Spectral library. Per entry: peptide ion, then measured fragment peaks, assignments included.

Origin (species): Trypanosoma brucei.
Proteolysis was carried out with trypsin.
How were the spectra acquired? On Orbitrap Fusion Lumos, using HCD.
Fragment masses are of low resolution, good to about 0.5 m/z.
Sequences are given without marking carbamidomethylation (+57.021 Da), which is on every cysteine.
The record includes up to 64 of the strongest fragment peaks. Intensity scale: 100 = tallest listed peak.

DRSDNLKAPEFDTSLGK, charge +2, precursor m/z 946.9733
158.06	15	?
175.13	21	?
186.03	14	?
204.14	36	y2
227.08	19	?
246.15	14	?
249.14	14	?
305.15	14	?
317.22	27	y3
374.18	16	?
404.30	29	y4
474.22	39	b4
489.20	31	?
505.30	57	y5
560.34	41	a5
588.31	17	b5
620.40	27	y6
659.34	22	?
673.38	17	a6
695.03	22	b12(2+)
701.38	22	b6
702.28	14	?
718.42	23	?
766.31	14	?
767.50	23	y7
772.25	18	?
779.62	17	?
789.25	28	?
799.44	16	?
800.28	16	?
822.54	24	?
829.48	100	b7
830.38	33	b7 iso1
831.56	22	?
845.66	26	b15(2+)
865.39	14	?
872.58	27	?
882.63	46	?
883.53	39	?
889.70	62	y16(2+)
900.51	83	b8
901.54	29	b8 iso1
928.50	28	?
929.48	50	?
937.82	36	parent-H2O(2+)
938.71	85	?
982.75	14	?
993.57	81	y9
994.56	41	y9 iso1
1015.48	14	?
1064.60	46	y10
1065.54	15	y10 iso1
1094.50	18	?
1116.57	23	?
1126.63	25	b10
1192.67	15	y11
1244.64	18	?
1245.61	24	?
1372.66	14	?
1388.73	51	b12
1389.74	32	b12 iso1
1419.83	18	y13
1487.70	26	?
1488.67	23	?
Match confidence: 99%

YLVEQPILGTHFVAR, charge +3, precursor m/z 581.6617
147.17	8	?
175.22	13	y1
183.25	43	?
185.21	11	?
201.22	15	?
211.25	21	?
213.20	7	?
229.20	17	y2-NH3
240.17	14	?
241.15	7	?
243.20	11	?
246.18	9	y2
249.27	100	a2
250.28	16	?
252.18	9	?
258.20	12	?
266.19	8	?
270.20	7	?
277.17	51	b2
278.12	9	?
294.24	10	?
312.25	7	?
315.32	10	y5(2+)
324.30	8	?
338.88	32	y9(3+)
345.29	8	y3
357.22	11	?
387.28	16	?
387.93	6	?
394.27	7	y7(2+)
395.08	7	?
407.44	8	?
443.23	7	?
451.00	29	y8(2+)
453.23	7	?
468.25	6	?
471.23	7	?
492.39	16	y4
499.26	9	?
507.31	9	y9(2+) or b9(2+)
508.12	7	?
517.29	8	?
535.21	7	?
536.27	7	?
547.26	8	?
556.20	39	y10(2+)
563.33	15	?
564.29	16	?
579.44	12	?
610.86	15	?
611.64	33	?
629.44	14	y5
676.49	8	?
730.43	12	b6 or y6
773.59	23	?
787.53	58	y7
788.51	24	y7 iso1
900.61	54	y8
901.59	28	y8 iso1
1013.73	15	y9 or b9
1014.69	9	?
1110.75	65	y10
1111.70	40	y10 iso1
1112.66	12	?
Match confidence: 99%